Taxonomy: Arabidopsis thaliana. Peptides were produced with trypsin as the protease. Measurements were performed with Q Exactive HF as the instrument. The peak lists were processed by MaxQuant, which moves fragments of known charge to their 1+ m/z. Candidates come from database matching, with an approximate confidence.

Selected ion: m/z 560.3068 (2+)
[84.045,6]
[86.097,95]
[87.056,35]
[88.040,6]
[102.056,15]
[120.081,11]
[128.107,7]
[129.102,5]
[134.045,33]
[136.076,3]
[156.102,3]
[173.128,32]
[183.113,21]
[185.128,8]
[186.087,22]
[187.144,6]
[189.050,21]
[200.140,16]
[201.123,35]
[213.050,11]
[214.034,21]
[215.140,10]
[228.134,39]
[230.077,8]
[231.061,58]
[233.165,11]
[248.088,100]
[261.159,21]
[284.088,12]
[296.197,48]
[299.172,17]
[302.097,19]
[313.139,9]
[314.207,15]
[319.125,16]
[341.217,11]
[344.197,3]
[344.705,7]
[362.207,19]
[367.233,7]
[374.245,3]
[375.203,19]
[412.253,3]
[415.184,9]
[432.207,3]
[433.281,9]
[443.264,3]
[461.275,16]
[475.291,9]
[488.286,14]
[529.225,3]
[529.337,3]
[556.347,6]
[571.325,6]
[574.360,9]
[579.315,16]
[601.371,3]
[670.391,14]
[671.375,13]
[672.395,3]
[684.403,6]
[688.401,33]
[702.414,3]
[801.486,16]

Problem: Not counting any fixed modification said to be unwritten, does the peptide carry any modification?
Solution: Nope.

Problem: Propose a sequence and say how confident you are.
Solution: VTLFLNLAND [99%]

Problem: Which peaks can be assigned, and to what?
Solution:
m/z 134.045: y1 +D
m/z 248.088: y2 +N
m/z 319.125: y3 +A
m/z 432.207: y4 +L
m/z 201.123: b2 +VT
m/z 314.207: b3 +L
m/z 461.275: b4 +F
m/z 574.360: b5 +L
m/z 688.401: b6 +N
m/z 801.486: b7 +L
m/z 230.077: y2-H2O
m/z 231.061: y2-NH3
m/z 302.097: y3-NH3
m/z 415.184: y4-NH3
m/z 529.225: y5-NH3
m/z 183.113: b2-H2O
m/z 296.197: b3-H2O
m/z 443.264: b4-H2O
m/z 556.347: b5-H2O
m/z 670.391: b6-H2O
m/z 671.375: b6-NH3
m/z 173.128: a2
m/z 433.281: a4
m/z 185.128: LA internal
m/z 186.087: AN internal
m/z 187.144: TL-CO internal
m/z 200.140: LN-CO internal
m/z 215.140: TL internal
m/z 228.134: LN internal
m/z 233.165: LF-CO internal
m/z 261.159: LF internal
m/z 299.172: NLA internal
m/z 341.217: LNL internal
m/z 344.197: TLF-H2O internal
m/z 362.207: TLF internal
m/z 374.245: LFL internal
m/z 375.203: FLN internal
m/z 412.253: LNLA internal
m/z 475.291: TLFL internal
m/z 488.286: LFLN internal
m/z 86.097: imm L/I
m/z 87.056: imm N
m/z 88.040: imm D
m/z 120.081: imm F

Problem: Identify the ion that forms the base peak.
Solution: Identity of m/z 248.088: y2 - the last 2 residues (ND), charge 1+.

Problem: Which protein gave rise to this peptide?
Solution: V-type proton ATPase subunit B2 (VHA-B2, Q9SZN1), residues 234 to 243; the same sequence is also encoded elsewhere (other genes: 7).

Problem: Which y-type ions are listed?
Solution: y1, y2, y3 and y4.

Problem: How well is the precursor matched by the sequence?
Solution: Expected m/z 560.3059; deviation +1.7 ppm.